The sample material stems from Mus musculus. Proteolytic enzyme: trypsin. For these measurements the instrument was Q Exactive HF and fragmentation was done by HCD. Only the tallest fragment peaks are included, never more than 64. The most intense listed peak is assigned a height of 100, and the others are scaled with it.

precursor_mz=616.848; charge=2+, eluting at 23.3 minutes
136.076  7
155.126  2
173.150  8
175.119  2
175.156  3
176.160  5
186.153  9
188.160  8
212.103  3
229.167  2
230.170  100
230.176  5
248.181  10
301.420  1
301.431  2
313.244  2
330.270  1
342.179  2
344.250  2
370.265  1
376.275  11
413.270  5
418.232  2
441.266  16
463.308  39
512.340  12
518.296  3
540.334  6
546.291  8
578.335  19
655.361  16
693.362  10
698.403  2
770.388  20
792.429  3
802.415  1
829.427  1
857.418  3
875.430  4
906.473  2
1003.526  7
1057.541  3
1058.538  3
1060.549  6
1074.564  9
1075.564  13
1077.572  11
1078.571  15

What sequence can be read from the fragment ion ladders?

The uncharged mass of the precursor at m/z 616.848 (2+) is 1231.681 Da.

y series | from C-terminus | start H2O + H+ (19.018):
y1 376.275: +357.257 = K(+229.16)
y2 463.308: +87.033 = S
y3 578.335: +115.027 = D
y4 693.362: +115.027 = D
y5 792.429: +99.067 = V
y6 906.473: +114.044 = N
From the last y ion to the intact peptide (MH+): 326.22 = P with the terminal +229.16

Reading from the N-terminal end, the b series starts at a proton (1.007):
b2 441.266: +440.259 = possibly N + P, after taking off the terminal +229.16
b3 540.334: +99.068 = V
b4 655.361: +115.027 = D
b5 770.388: +115.027 = D
b6 857.418: +87.030 = S
Last b ion to MH+ minus water: 357.26 = K(+229.16)

[TMT6plex]-PNVDDSK[TMT6plex] is the matched peptide, and its calculated mass is 1231.681 Da.

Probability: 99%
Labelled peaks: y1 376.275 | y2 463.308 | y3 578.335 | y4 693.362 | y5 792.429 | y6 906.473 | b2 441.266 | b3 540.334 | b4 655.361 | b5 770.388 | b6 857.418 | a2 413.270 | a3 512.340 | a6 829.427 | intact tag 230.170